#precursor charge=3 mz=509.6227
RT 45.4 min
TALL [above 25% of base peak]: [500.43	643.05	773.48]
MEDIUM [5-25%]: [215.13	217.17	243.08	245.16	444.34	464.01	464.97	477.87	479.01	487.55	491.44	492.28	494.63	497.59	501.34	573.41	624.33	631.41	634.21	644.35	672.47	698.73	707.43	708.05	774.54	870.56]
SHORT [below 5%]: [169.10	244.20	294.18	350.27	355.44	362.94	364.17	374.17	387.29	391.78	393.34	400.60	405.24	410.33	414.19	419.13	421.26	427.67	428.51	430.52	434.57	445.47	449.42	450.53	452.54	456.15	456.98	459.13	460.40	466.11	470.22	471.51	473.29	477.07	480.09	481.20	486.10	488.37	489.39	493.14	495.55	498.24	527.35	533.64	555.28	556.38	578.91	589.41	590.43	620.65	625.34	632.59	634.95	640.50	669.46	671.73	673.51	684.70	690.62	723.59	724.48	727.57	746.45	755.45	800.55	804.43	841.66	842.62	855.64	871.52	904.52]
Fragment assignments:
y(11)^2+ 643.05
y(9)^2+ 500.43
y(12)^2+ 707.43
y(11)-H2O^2+ 634.21
y(4) 444.34
y(6) 672.47
y(12)-H2O^2+ 698.73
y(5) 573.41
b(2) 243.08
b(7) 855.64
b(5) 640.50
y(7) 800.55
y(6) iso1 673.51
b(4) 527.35
y(4) iso1 445.47
b(6) 727.57
Peptide call: IEQRLSQVEPISK
ID confidence: very high
Modifications: none
Calculated monoisotopic mass: 1525.8464 Da
Precursor mass error: -0.1 ppm
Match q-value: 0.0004
Protein: 33 kDa chaperonin (hslO, P37565)
Stretches of unproven order: Q3-R4, P10-K13

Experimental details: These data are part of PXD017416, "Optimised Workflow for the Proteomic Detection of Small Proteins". Organism: Bacillus subtilis subsp. subtilis str. 168. The proteins were cleaved with trypsin. For these spectra the fragmentation method was CID. Fragment tolerance: 0.5 m/z.